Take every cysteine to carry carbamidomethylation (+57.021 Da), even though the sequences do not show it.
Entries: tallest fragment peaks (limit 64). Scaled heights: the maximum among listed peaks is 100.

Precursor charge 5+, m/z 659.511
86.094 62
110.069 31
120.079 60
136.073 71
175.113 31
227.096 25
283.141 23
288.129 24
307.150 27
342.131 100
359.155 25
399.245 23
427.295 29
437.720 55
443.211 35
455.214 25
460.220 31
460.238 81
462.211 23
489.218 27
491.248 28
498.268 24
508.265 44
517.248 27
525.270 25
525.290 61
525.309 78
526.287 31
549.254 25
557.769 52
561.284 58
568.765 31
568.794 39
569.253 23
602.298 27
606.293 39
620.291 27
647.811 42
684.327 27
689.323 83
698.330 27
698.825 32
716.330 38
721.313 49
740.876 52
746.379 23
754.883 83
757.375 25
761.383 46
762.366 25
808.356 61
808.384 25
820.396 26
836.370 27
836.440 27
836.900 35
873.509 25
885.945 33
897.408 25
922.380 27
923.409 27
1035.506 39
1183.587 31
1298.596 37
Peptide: RRPDHPDFDASTLYVPEDFLNSCTPGMR
Chance of being right: 90%
Chemical formula: C142H213N41O46S2
Calculated mass: 3292.5030 Da
Bond coverage: 12 of 27
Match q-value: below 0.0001
Protein's organism: Homo sapiens
Neutral mass: 3292.519 Da
Order taken from the database: R1-D4, H5-D7, F8-D9, A10-S11, Y14-V15, P16-L20, P25-R28
Peak identities: 86.094 imm L/I | 110.069 imm H | 120.079 imm F | 136.073 imm Y | 342.131 internal PED | 437.720 b7++ | 443.211 y4-NH3 | 460.238 y4 | 508.265 b4-NH3 | 525.290 b4 | 561.284 y5 | 568.765 b9++ | 647.811 b11++ | 689.323 b12-H2O++ | 698.330 b12++ | 698.825 b12++ iso1 | 716.330 internal PEDFLN | 721.313 y6 | 754.883 b13++ | 808.356 y7 | 885.945 b15++ | 922.380 y8

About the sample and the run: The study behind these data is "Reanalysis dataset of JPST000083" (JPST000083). Origin (species): Homo sapiens. Experimental condition: strain: 414C2 induced pluripotent stem cell line; material: cells. The peptides result from digestion with trypsin. The data come from TripleTOF 5600.